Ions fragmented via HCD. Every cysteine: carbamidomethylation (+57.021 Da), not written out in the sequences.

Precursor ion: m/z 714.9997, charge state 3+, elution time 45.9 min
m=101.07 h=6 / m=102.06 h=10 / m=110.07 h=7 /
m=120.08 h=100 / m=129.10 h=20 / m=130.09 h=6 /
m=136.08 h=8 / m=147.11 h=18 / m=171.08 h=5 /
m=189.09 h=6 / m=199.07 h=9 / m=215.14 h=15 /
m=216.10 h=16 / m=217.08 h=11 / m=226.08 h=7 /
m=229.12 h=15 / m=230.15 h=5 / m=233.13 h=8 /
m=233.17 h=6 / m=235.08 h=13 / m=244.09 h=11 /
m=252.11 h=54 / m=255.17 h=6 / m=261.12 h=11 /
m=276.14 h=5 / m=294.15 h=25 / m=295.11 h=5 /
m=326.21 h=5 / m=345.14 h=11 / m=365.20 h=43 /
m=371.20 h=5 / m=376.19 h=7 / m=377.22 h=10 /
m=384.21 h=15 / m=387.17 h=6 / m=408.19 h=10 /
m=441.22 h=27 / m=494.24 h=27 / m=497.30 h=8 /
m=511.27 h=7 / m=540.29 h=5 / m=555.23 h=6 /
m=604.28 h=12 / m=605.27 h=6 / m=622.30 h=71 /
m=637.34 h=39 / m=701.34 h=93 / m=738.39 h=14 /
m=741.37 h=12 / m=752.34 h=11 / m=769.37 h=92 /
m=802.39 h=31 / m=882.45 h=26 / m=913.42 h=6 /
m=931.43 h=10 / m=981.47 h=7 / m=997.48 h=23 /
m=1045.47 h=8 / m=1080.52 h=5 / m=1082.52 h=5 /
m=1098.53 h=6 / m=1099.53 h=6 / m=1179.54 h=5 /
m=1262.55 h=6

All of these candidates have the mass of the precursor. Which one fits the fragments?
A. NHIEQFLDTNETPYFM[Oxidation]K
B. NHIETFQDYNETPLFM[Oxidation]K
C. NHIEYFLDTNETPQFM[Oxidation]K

A fits best.

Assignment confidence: 99%
Interpreted peaks:
101.07 → imm Q
102.06 → imm E
110.07 → imm H
120.08 → imm F
129.10 → y1-H2O
130.09 → y1-NH3
136.08 → imm Y
147.11 → y1
189.09 → internal DT-CO
199.07 → internal DT-H2O
216.10 → internal TN
217.08 → internal DT
226.08 → internal NE-H2O
229.12 → internal LD
230.15 → y2-CH4SO
233.13 → internal PY-CO
235.08 → b2-NH3
244.09 → internal NE
252.11 → b2
261.12 → internal PY
276.14 → y2-H2O
294.15 → y2
295.11 → internal FM[Oxidation]
345.14 → internal TNE
365.20 → b3
371.20 → internal IEQ
376.19 → internal FLD
377.22 → y3-CH4SO
408.19 → internal PYF
441.22 → y3
494.24 → b4
540.29 → y4-CH4SO
555.23 → internal PYFM[Oxidation]
604.28 → y4
605.27 → b5-NH3
622.30 → b5
637.34 → y5-CH4SO
701.34 → y5
738.39 → y6-CH4SO
741.37 → a6
752.34 → b6-NH3
769.37 → b6
802.39 → y6
882.45 → b7
913.42 → y7-H2O
931.43 → y7
981.47 → y8-CH4SO
997.48 → b8
1045.47 → y8
1080.52 → b9-H2O
1082.52 → y9-CH4SO
1098.53 → b9
1099.53 → b9 M+1